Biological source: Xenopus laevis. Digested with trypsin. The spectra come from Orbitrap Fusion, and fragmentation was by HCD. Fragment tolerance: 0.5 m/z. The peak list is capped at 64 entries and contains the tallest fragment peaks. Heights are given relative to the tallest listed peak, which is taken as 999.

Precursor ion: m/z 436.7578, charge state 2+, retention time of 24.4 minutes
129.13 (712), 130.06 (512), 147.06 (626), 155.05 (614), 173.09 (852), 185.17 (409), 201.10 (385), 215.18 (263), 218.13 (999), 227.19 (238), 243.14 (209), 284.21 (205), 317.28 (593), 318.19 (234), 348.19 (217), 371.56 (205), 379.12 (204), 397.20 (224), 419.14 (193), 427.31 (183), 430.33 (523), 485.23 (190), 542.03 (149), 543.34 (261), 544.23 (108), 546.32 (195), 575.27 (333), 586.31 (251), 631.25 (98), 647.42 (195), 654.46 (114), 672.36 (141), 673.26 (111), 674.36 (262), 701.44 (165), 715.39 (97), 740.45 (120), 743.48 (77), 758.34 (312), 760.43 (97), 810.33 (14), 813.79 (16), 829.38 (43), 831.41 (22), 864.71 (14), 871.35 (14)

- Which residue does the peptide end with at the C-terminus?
  K (lysine).

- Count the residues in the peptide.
  Its length is 8 residues.

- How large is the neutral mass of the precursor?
  871.501 Da, which is the difference m/z − 1.00728 multiplied by 2.

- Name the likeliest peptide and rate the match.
  EAEILVAK
Confidence: confident, 99%

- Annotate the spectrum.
  129.13 y1-H2O | 147.06 y1 | 173.09 a2 | 201.10 b2 | 218.13 y2 | 317.28 y3 | 430.33 y4 | 543.34 y5 | 544.23 y5 13C | 654.46 y6-H2O | 672.36 y6 | 743.48 y7

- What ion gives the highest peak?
  m/z 218.13 = y2; the last 2 residues (AK), charge 1+.

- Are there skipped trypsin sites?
  There are none.